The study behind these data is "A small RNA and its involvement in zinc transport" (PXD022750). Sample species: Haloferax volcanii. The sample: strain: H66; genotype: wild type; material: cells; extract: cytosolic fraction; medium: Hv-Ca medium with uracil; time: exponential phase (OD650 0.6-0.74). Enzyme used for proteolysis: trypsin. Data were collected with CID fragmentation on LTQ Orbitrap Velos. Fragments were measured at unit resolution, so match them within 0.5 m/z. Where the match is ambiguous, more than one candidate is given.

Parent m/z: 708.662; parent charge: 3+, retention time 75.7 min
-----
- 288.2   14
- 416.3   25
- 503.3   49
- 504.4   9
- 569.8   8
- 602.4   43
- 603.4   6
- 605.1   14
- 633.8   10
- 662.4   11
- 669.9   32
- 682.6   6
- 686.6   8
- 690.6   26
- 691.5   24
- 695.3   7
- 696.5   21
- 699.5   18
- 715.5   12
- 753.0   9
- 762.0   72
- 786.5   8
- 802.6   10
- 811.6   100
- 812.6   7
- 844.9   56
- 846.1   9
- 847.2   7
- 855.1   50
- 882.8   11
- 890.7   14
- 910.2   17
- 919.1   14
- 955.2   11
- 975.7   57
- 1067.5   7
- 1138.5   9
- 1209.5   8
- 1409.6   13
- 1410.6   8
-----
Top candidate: NTEFSDDEEAAEAIVSQIR
Chance of being right: 0.99
Also possible: none found
Modifications: none
Chemical formula: C88H138N24O37
Intensity explained: 77%
Observed mass: 2122.964 Da
Assignments:
811.6 b15^2
762.0 b14^2
975.7 b18^2
855.1 b16^2
503.3 y4
602.4 y5
669.9 b12^2
416.3 y3
696.5 b13-H2O^2
910.2 b17-H2O^2
288.2 y2
919.1 b17^2
605.1 b11^2
890.7 y16^2
1409.6 b13
715.5 y6
955.2 y17^2
802.6 b15-H2O^2
504.4 y4 iso1
1138.5 b10
753.0 b14-H2O^2
846.1 b16-H2O^2
786.5 y7
569.8 b10^2
1410.6 b13 iso1
1209.5 b11
1067.5 b9
603.4 y5 iso1